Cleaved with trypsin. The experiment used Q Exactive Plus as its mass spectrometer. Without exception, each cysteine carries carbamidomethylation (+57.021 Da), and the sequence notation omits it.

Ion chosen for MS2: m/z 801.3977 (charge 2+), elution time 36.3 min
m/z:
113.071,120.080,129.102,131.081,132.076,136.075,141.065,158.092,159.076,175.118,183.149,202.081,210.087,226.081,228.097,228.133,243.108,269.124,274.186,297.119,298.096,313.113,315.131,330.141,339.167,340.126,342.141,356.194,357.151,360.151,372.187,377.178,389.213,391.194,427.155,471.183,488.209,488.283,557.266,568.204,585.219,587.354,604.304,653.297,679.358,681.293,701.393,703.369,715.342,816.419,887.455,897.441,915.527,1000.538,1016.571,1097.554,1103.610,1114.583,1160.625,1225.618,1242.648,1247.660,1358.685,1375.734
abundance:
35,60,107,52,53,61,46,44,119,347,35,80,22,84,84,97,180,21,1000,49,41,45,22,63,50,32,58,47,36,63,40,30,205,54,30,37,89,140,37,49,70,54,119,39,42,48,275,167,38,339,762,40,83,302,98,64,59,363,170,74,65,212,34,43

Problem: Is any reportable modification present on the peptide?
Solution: None to report.

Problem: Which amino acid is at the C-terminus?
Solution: It is arginine (R).

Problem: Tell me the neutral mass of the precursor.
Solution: 1600.781 Da; that is (m/z − 1.00728) times 2.

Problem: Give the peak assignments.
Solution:
- y(1), 175.118
- y(2), 274.186
- y(3), 389.213
- y(4), 488.283
- y(5), 587.354
- y(6), 701.393
- y(7), 816.419
- y(8), 887.455
- y(9), 1000.538
- y(10), 1114.583
- y(11), 1242.648
- b(2), 159.076
- b(4), 360.151
- b(5), 488.209
- b(7), 715.342
- y(1)-NH3, 158.092
- y(3)-NH3, 372.187
- y(10)-NH3, 1097.554
- y(11)-NH3, 1225.618
- b(2)-H2O, 141.065
- b(3)-H2O, 228.097
- b(4)-H2O, 342.141
- b(5)-NH3, 471.183
- b(6)-NH3, 585.219
- a(2), 131.081
- internal SN, 202.081
- internal NL, 228.133
- internal NQ, 243.108
- internal SNQ, 330.141
- internal QNL, 356.194
- internal NQN, 357.151

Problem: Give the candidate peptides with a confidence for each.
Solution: ASSNQNLADNVVDVR [99%]